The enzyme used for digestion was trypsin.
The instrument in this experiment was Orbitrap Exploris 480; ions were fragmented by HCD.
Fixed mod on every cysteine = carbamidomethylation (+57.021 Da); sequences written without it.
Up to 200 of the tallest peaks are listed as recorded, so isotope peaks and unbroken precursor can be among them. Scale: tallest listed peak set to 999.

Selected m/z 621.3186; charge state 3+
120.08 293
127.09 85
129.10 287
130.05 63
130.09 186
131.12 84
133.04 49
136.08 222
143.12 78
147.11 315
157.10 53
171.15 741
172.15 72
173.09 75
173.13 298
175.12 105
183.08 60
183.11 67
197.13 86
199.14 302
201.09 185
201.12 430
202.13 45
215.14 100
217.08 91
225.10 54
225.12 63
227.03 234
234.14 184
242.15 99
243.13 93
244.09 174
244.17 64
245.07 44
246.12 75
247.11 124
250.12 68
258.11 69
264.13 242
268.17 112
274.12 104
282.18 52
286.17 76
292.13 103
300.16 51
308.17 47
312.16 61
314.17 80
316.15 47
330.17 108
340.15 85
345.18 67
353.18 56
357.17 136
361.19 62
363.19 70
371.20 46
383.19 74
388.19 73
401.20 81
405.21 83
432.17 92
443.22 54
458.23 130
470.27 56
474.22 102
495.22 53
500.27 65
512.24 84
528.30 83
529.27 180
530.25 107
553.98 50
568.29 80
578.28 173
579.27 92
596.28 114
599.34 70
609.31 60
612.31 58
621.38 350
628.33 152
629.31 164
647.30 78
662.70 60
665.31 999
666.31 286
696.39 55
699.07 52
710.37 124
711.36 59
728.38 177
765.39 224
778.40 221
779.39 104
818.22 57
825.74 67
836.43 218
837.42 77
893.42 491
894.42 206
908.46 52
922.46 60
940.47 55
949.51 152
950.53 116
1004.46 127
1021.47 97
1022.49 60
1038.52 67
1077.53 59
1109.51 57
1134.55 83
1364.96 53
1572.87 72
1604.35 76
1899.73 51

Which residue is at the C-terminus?
Lysine [K].

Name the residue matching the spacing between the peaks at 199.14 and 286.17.
Between the peaks lies a gap of 87.03, matching serine (S), for which the residue mass is 87.03.

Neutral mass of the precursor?
1860.934 Da, obtained as 3 × (m/z − 1.00728).

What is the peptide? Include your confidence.
#1 VVSLEAELQDISSQESK	0.99

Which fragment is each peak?
665.31 is y6; 171.15 is a2; 893.42 is y8; 147.11 is y1; 199.14 is b2; 129.10 is y1-H2O; 666.31 is y6 iso1; 778.40 is y7; 894.42 is y8 iso1; 130.09 is y1-NH3; 234.14 is y2; 728.38 is b7; 578.28 is y5; 357.17 is int. LQD; 1004.46 is y9-NH3; 710.37 is b7-H2O; 268.17 is b3-H2O; 330.17 is int. SLE; 474.22 is y4-NH3; 1021.47 is y9; 528.30 is b5; 1134.55 is y10; 401.20 is int. SLEA; 314.17 is int. LEA; 647.30 is y6-H2O; 286.17 is b3; 173.09 is y3-H2O²⁺; 246.12 is y4²⁺; 172.15 is a2 iso1; 599.34 is b6; 363.19 is y3; 345.18 is y3-H2O; 312.16 is int. SLE-H2O; 316.15 is int. DIS

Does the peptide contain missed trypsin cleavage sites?
Missed cleavages: none.

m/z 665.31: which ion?
The ion y6 accounts for m/z 665.31: the last 6 residues (SSQESK), charge 1+.